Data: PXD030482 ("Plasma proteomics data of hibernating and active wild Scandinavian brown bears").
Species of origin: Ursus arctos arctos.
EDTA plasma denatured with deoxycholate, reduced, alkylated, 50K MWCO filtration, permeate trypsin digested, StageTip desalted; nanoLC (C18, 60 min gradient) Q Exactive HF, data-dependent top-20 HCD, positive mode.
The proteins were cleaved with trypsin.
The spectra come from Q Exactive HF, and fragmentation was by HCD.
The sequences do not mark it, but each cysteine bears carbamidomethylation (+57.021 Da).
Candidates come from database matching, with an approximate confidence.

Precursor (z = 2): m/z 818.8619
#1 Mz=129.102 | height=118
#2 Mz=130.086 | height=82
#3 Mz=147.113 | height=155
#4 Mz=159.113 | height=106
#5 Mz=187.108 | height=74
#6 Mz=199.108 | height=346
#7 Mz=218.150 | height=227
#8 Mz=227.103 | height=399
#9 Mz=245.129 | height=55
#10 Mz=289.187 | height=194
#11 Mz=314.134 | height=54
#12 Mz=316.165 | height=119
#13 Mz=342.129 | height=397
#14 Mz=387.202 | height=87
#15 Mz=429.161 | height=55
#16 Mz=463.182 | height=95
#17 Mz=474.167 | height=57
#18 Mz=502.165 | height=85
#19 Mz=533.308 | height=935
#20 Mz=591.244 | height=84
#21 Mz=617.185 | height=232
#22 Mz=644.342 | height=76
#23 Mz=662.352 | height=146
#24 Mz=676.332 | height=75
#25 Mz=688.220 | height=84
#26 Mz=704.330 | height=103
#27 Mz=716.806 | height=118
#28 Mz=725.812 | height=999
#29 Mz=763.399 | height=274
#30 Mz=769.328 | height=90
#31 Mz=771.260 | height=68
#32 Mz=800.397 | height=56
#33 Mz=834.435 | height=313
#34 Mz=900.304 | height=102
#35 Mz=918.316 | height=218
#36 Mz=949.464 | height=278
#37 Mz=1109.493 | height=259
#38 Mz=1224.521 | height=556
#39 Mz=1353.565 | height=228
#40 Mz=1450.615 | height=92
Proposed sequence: VSPEDCDATEPFAAK - confident
Modifications: only the fixed ones | Chemical formula: C69H105N17O27S | Monoisotopic mass: 1635.7087 Da | Error: +0.4 ppm | Cleavages seen: 13 of 14
Labelled peaks:
y13(2+)	725.812
y5	533.308
y11	1224.521
PE internal	227.103
PED internal	342.129
PE-CO internal	199.108
y8	834.435
y9	949.464
y7	763.399
y10	1109.493
PEDCD internal	617.185
y12	1353.565
y2	218.150
y3	289.187
y1	147.113
y6	662.352
PFA internal	316.165
y1-H2O	129.102
y13-H2O(2+)	716.806
a2	159.113
y13	1450.615
y14(2+)	769.328
PFAA internal	387.202
PEDCDA internal	688.220
y1-NH3	130.086
y6-H2O	644.342
b2	187.108
PF internal	245.129
SPED internal	429.161
SPE internal	314.134